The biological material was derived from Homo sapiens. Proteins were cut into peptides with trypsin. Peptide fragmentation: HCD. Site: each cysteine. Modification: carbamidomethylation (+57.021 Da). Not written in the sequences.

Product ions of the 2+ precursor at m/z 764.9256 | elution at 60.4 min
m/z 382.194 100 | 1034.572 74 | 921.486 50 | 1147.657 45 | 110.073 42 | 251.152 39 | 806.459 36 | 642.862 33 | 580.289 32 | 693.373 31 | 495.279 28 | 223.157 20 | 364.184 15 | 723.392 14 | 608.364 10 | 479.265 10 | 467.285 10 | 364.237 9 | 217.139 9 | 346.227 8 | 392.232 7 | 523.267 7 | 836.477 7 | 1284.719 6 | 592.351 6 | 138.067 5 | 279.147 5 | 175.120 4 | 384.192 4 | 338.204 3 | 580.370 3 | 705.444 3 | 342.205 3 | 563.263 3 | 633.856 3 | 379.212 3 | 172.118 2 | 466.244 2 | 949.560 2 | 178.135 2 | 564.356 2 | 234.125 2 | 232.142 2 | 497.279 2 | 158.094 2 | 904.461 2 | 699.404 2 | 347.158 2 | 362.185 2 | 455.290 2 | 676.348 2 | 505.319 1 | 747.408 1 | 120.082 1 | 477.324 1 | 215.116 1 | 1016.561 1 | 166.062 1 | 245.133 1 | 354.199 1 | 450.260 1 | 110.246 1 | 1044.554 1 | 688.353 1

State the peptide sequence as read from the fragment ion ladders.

The precursor ion at m/z 764.9256 carries charge 2+, so its neutral mass is 1527.837 Da.

From a start of water plus a proton (19.018), the y ions read from the C-terminal end:
y1 175.120: +156.102 = R
y2 232.142: +57.022 = G
y3 379.212: +147.070 = F
y4 466.244: +87.032 = S
y5 523.267: +57.023 = G
y6 580.289: +57.022 = G
y7 693.373: +113.084 = L/I
y8 806.459: +113.086 = L/I
y9 921.486: +115.027 = D
y10 1034.572: +113.086 = L/I
y11 1147.657: +113.085 = L/I
y12 1284.719: +137.062 = H
From the final y ion to the full peptide (MH+): 244.12 = a mass that would fit F + P, or L/I + M

b ions, from the N-terminus, starting at a proton (1.007):
b2 245.133: +244.126 = a mass that would fit F + P, or L/I + M
b3 382.194: +137.061 = H
b4 495.279: +113.085 = L/I
b5 608.364: +113.085 = L/I
b6 723.392: +115.028 = D
b7 836.477: +113.085 = L/I
b8 949.560: +113.083 = L/I

Sequence with mass gaps: <gap 244.126>HLLDLLGGSFGR. Read L as L or I.

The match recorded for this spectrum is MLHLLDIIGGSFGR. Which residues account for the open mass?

Gap 244.126 -> ML (244.125)
The whole peptide comes to 1527.823 Da, against 1527.837 measured.

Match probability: 99%
Peak labels:
382.194	b3
1034.572	y10
921.486	y9
1147.657	y11
110.073	H immonium
251.152	internal LH
806.459	y8
642.862	y12(2+)
580.289	y6
693.373	y7
495.279	b4
223.157	internal LH-28
364.184	b3-18
723.392	b6
608.364	b5
479.265	internal HLLD
467.285	a4
364.237	internal LHL
217.139	a2
523.267	y5
836.477	b7
1284.719	y12
175.120	y1
580.370	a5
342.205	internal LLD
563.263	y6-17
633.856	y12-18(2+)
379.212	y3
466.244	y4
949.560	b8
232.142	y2
158.094	y1-17
904.461	y9-17
699.404	y13(2+)
362.185	y3-17
455.290	internal LLDI
676.348	y7-17
120.082	F immonium
477.324	internal LHLL
215.116	y2-17
1016.561	y10-18
245.133	b2
354.199	a3